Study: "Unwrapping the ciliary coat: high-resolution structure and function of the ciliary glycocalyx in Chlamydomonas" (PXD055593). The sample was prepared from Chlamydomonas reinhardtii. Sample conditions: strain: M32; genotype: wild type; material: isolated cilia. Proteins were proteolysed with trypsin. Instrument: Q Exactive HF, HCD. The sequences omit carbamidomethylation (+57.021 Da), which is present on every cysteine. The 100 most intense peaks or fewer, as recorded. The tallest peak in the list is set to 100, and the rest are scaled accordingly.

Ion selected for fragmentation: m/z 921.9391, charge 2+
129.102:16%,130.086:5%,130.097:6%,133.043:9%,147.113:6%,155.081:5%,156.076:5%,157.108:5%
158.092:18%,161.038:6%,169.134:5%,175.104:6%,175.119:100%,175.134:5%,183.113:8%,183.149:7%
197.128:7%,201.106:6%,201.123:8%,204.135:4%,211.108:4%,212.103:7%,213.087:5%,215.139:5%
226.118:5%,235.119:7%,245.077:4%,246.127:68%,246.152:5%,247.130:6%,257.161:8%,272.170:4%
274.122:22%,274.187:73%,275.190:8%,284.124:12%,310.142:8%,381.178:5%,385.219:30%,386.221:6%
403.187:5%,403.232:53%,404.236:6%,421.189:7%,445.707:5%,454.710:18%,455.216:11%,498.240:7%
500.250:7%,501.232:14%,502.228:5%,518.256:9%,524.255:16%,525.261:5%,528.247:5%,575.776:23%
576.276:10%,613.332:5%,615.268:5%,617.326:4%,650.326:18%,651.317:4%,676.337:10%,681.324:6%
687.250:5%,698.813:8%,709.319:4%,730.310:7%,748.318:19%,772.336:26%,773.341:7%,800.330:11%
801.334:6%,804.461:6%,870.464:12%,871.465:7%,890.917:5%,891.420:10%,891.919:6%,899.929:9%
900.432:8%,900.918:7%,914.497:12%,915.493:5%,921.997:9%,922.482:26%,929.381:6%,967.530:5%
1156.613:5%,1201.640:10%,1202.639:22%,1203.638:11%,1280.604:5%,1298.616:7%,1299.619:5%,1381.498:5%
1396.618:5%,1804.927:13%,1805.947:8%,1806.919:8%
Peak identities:
mz,ion
175.12,y(1)+
274.19,y(2)+
403.23,y(3)+
518.26,y(4)+
617.33,y(5)+
914.50,y(8)+
1156.61,y(10)+
274.12,b(2)+
421.19,b(3)+
687.25,b(5)+
800.33,b(6)+
929.38,b(7)+
157.11,y(1)-H2O+
158.09,y(1)-NH3+
257.16,y(2)-NH3+
385.22,y(3)-H2O+
500.25,y(4)-H2O+
501.23,y(4)-NH3+
133.04,a(1)+
246.13,a(2)+
772.34,a(6)+
183.11,TV-H2O internal
201.12,TV internal
245.08,DE internal
247.13,a(2)+ iso1
275.19,y(2)+ iso1
386.22,y(3)-H2O+ iso1
404.24,y(3)+ iso1
773.34,a(6)+ iso1
801.33,b(6)+ iso1
915.49,y(8)+ iso1
Assignment: CIFLDLEPTVVDEVR, carrying a calcium ion in place of two protons (+37.947 Da) at an undetermined site
Posterior probability: 0.90